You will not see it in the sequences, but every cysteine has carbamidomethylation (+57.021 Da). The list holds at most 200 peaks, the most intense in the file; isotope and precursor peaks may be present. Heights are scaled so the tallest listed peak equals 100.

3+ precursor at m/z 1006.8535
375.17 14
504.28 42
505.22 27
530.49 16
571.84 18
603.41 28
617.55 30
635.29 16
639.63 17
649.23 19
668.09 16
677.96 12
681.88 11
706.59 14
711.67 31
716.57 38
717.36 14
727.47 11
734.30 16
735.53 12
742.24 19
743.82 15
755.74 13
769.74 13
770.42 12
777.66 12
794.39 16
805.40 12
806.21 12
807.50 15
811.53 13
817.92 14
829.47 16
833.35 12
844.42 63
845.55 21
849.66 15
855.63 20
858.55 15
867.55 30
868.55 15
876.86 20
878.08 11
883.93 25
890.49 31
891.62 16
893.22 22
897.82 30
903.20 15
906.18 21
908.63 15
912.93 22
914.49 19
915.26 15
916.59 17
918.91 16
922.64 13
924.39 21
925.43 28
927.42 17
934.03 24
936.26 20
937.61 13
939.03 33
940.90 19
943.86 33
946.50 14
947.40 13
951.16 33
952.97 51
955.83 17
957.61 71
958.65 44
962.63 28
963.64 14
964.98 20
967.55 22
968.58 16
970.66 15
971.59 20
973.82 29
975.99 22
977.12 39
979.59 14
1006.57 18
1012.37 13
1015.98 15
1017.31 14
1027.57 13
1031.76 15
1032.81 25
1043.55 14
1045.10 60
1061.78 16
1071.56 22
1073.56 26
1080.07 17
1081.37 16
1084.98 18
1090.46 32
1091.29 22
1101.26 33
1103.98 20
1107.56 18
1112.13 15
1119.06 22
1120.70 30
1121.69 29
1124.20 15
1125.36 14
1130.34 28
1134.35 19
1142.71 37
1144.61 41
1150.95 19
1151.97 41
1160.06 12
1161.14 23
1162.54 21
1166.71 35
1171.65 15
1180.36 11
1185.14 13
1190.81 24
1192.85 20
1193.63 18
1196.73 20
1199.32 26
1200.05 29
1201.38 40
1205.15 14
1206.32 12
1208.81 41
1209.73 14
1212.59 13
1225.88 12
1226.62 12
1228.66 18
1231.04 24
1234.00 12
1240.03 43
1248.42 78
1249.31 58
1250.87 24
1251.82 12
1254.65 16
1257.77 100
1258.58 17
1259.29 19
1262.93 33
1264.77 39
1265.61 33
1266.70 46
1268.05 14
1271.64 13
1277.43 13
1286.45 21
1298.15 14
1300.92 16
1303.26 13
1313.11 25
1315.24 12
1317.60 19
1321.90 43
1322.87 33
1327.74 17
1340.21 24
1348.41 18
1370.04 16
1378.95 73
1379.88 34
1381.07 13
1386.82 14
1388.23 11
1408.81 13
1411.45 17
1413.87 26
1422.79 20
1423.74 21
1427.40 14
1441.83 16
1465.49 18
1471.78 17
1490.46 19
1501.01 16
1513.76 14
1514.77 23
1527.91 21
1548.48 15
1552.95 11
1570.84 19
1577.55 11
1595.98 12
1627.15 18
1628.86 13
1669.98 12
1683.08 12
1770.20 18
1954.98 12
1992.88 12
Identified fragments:
375.17  y3
504.28  y4
603.41  y5
716.57  y6
844.42  y7
957.61  y8
1120.70  y9
1264.77  y11
1595.98  y14
964.98  y17++
1107.56  y20++
1192.85  y22++
635.29  b6
805.40  b8
1090.46  b11
1423.74  b14
1552.95  b15
1031.76  b20++
1151.97  b22++
1208.81  b23++
1422.79  b27++
845.55  y7 isotope
958.65  y8 isotope
1091.29  b11 isotope
1265.61  y11 isotope
Peptide candidates: {"VVHAVEVALATFN[+0.9840]AESN[+0.9840]GSYLQLVEISR": "90%"}
PTMs: deamidation on N13 and deamidation on N17; Molecular formula: C134H212N34O45; Mass error: +1.4 ppm; Backbone bonds with an ion: 14 of 27; From protein: Alpha-2-HS-glycoprotein (AHSG, P12763); Position in protein: 160-187; Neutral mass: 3017.539 Da; Order not shown by the fragments: V1-E6, V7-A8, L9-T11, F12-A14, S16-N17, G18-S19, I26-S27

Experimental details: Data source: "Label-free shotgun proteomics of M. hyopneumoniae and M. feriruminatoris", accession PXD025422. Organisms in this study: Mesomycoplasma hyopneumoniae 232 and Mycoplasma feriruminatoris. Sample details: strain: 232; material: cells; medium: Hayflick medium without glucose with 0.5% sodium pyruvate; time: 48 h growth. Proteins were subjected to digestion with trypsin. Fragment spectra were generated by CID and measured on LTQ Orbitrap Velos. Expect fragment mass errors of up to 0.5 m/z.